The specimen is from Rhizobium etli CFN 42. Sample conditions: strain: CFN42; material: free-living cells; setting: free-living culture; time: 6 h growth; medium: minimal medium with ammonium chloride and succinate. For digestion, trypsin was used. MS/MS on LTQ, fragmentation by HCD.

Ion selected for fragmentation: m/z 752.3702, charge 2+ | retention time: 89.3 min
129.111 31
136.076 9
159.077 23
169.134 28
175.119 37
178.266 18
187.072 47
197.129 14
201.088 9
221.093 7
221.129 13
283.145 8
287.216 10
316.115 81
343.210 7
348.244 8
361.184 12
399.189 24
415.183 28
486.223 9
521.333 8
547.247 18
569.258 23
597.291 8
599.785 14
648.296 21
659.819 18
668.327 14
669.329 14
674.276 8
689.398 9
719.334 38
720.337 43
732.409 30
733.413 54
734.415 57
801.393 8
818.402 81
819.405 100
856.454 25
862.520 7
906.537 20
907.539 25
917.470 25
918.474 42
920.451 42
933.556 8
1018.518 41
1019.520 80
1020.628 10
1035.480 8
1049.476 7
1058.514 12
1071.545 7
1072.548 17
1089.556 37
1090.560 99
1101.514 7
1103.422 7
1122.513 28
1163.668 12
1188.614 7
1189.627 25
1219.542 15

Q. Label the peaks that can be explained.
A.
175.119,y1
361.184,y3
547.247,y5
648.296,y6
719.334,y7
818.402,y8
917.470,y9
1018.518,y10
1089.556,y11
1188.614,y12
187.072,b2
316.115,b3
415.183,b4
486.223,b5
1071.545,y11-18
569.258,b6-18
668.327,b7-18
159.077,a2

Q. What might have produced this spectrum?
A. DAEVATVVATGEGER, very high

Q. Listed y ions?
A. y1, y3, y5, y6, y7, y8, y9, y10, y11 and y12.

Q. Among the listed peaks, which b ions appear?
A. b2, b3, b4 and b5.

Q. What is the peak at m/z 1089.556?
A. For m/z 1089.556, the assignment is y11: the last 11 residues (ATVVATGEGER), charge 1+.